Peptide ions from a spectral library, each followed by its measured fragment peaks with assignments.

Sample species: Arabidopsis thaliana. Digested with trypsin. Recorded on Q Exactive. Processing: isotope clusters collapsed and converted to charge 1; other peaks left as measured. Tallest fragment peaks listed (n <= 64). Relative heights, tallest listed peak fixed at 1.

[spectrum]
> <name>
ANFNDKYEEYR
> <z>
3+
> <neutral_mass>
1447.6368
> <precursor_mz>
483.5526
        Mass         Int.        label
--------------------------------------
     120.081         0.35   immonium F
     129.102         0.25
     136.075         0.26   immonium Y
     141.066         0.25
     147.112         0.03
     158.092         0.19          a2+
     169.061         0.19      b2-NH3+
     173.128         0.07
     175.119         0.16          y1+
     186.087         0.35          b2+
     197.128         0.15
     215.138         0.04
     217.097         0.05
     221.128         0.03
     226.118         0.07
     232.140         0.04
     234.123         0.08 NF-CO internal
     244.128         0.03  DK internal
     245.092         0.07
     262.118         0.12  NF internal
     288.134         0.03
     289.163         0.04
     323.134         0.03
     333.154         0.04          b3+
     338.181         0.57          y2+
     360.199         0.07
     377.144         0.04 FND internal
     425.187         0.05
     442.994         0.06
     444.216         0.10         y6++
     448.523         0.07
     466.723         0.03
     467.224         0.32          y3+
     492.724         0.03     y7-H2O++
     505.298         0.07
     507.268         0.08
     541.247         0.04
     550.739         0.03
     564.236         0.04
     578.260         0.03      y4-H2O+
     596.265         0.52          y4+
     608.316         0.04
     610.414         0.03
     623.778         0.03
     634.338         0.09
     669.353         0.06
     678.331         0.04
     723.343         0.08
     758.967         0.03
     759.328         1.00          y5+
     765.372         0.03
     781.408         0.23
     783.446         0.03
     862.433         0.03
     887.422         0.15          y6+
    1002.451         0.35          y7+
    1076.621         0.16
    1096.624         0.03
    1116.494         0.54          y8+
    1263.560         0.72          y9+
    1273.546         0.19
    1342.556         0.25
    1360.576         0.35     y10-NH3+
    1377.606         0.13         y10+
ID confidence: near certain, 99%

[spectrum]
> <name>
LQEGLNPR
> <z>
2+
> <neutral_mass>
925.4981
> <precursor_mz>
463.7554
        Mass         Int.        label
--------------------------------------
     129.102         0.02
     130.086         0.02
     130.116         0.01
     131.118         0.12
     136.075         0.03
     147.112         0.02
     152.056         0.01
     167.055         0.01
     173.128         0.01
     175.118         0.03          y1+
     208.097         0.02
     223.063         0.04
     225.123         0.10      b2-NH3+
     241.081         0.02
     242.149         0.16          b2+
     255.145         0.03      y2-NH3+
     258.145         0.01
     272.171         0.12          y2+
     299.061         0.02
     306.144         0.01
     341.016         0.01
     342.017         0.02
     359.028         0.07
     360.028         0.09
     361.024         0.14
     377.133         0.02
     385.219         0.02
     386.215         0.07          y3+
     402.245         0.01
     430.088         0.03
     431.086         0.03
     432.220         0.07
     445.743         0.03
     446.236         0.02
     455.739         0.01
     461.588         0.01
     499.297         0.01          y4+
     514.262         0.09
     556.319         0.30          y5+
     627.340         0.01
     635.814         0.01
     667.349         0.03      y6-H2O+
     685.360         1.00          y6+
     795.410         0.21      y7-H2O+
     796.392         0.16      y7-NH3+
     813.422         0.06          y7+
     813.507         0.02
     840.489         0.01
     905.417         0.02
     927.389         0.01
     941.020         0.01
ID confidence: near certain, 99%